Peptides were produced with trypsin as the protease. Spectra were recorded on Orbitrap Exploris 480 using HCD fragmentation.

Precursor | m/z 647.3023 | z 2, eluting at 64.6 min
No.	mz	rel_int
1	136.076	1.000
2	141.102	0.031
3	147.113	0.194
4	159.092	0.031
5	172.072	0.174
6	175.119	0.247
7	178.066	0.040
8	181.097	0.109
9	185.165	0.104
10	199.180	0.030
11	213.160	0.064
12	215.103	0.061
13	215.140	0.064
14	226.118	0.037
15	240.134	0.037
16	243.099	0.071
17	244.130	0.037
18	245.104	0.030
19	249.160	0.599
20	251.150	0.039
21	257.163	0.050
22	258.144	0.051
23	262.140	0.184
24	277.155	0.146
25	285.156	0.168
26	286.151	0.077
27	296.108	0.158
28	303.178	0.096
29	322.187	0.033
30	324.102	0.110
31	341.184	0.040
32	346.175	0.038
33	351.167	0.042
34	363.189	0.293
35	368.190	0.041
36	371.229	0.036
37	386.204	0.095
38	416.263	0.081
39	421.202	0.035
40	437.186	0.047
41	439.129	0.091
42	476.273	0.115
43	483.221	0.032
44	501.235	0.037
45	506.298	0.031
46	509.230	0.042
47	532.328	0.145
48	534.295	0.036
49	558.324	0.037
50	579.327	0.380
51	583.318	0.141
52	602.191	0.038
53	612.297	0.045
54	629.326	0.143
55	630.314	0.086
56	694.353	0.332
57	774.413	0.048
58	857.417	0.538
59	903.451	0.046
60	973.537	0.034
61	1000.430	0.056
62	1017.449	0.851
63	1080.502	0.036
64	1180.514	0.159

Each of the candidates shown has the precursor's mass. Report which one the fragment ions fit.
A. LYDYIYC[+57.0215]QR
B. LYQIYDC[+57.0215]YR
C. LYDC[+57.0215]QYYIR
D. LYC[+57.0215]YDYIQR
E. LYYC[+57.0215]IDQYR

D.

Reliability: confident, 99%
Ion assignments:
mz,ion
136.076,imm. Y
175.119,y1
249.160,a2
277.155,b2
286.151,y2-NH3
296.108,internal YC[+57.0215]-CO
303.178,y2
324.102,internal YC[+57.0215]
416.263,y3
437.186,b3
439.129,internal C[+57.0215]YD
509.230,y7 2+
579.327,y4
602.191,internal YC[+57.0215]YD
694.353,y5
857.417,y6
1000.430,y7-NH3
1017.449,y7
1180.514,y8